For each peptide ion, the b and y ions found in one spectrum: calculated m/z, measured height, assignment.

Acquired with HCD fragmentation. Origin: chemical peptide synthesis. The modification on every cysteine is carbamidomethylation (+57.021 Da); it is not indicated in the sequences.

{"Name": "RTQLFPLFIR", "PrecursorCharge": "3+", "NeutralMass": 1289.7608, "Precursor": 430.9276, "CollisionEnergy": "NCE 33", "peak_list": {"175.119": [13.00, "y1"],"193.611": [3.00, "b3^2"],"258.156": [4.00, "b2"],"288.203": [4.00, "y2"],"323.208": [14.00, "y5^2"],"386.215": [50.00, "b3"],"435.271": [27.00, "y3"],"499.299": [83.01, "b4"],"548.355": [22.00, "y4"],"645.408": [100.00, "y5"],"792.477": [3.00, "y6"]}}

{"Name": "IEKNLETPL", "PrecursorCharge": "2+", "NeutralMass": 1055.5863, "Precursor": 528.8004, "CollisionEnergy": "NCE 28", "peak_list": {"229.155": [100.00, "y2"],"243.134": [7.00, "b2"],"330.202": [11.00, "y3"],"414.727": [2.00, "b7^2"],"463.253": [3.00, "b8^2"],"485.272": [4.00, "b4"],"598.356": [3.00, "b5"],"727.398": [7.00, "b6"],"814.467": [11.00, "y7"],"828.446": [25.00, "b7"],"925.499": [2.00, "b8"],"943.509": [5.00, "y8"]}}

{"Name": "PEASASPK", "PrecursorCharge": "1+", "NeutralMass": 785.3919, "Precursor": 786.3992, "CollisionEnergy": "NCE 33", "peak_list": {"147.113": [12.00, "y1"],"227.103": [62.01, "b2"],"244.166": [81.98, "y2"],"298.140": [85.99, "b3"],"331.198": [100.00, "y3"],"385.172": [52.98, "b4"],"402.235": [21.00, "y4"],"456.209": [36.01, "b5"],"489.267": [33.01, "y5"],"543.241": [93.02, "b6"],"560.304": [62.99, "y6"],"640.294": [9.00, "b7"],"689.346": [14.00, "y7"]}}

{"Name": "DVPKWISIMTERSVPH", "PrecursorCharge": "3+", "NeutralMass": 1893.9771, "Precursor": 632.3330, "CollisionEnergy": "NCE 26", "peak_list": {"156.077": [66.67, "y1"],"215.103": [33.33, "b2"],"253.130": [100.00, "y2"],"578.793": [33.33, "y10^2"],"626.330": [50.00, "b5"],"635.335": [50.00, "y11^2"],"728.374": [100.00, "y12^2"],"728.884": [66.67, "b12^2"],"792.422": [16.67, "y13^2"],"821.935": [66.67, "b14^2"],"840.948": [100.00, "y14^2"]}}

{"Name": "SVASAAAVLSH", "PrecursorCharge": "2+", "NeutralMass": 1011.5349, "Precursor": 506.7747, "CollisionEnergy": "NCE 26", "peak_list": {"156.077": [9.00, "y1"],"187.108": [75.98, "b2"],"243.109": [14.00, "y2"],"258.145": [23.00, "b3"],"334.690": [2.00, "y7^2"],"345.177": [7.00, "b4"],"356.193": [18.01, "y3"],"378.206": [2.00, "y8^2"],"413.725": [6.00, "y9^2"],"416.214": [4.00, "b5"],"455.261": [14.00, "y4"],"487.251": [3.00, "b6"],"526.298": [26.00, "y5"],"558.288": [2.00, "b7"],"597.336": [40.99, "y6"],"668.373": [27.00, "y7"],"755.405": [40.99, "y8"],"826.442": [100.00, "y9"]}}

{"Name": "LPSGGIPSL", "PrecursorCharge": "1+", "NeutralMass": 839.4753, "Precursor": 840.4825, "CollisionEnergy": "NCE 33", "peak_list": {"211.144": [8.00, "b2"],"219.134": [6.00, "y2"],"298.176": [7.00, "b3"],"316.187": [54.98, "y3"],"355.198": [3.00, "b4"],"412.219": [100.00, "b5"],"429.271": [3.00, "y4"],"525.303": [48.00, "b6"],"709.388": [1.00, "b8"],"727.398": [5.00, "y8"]}}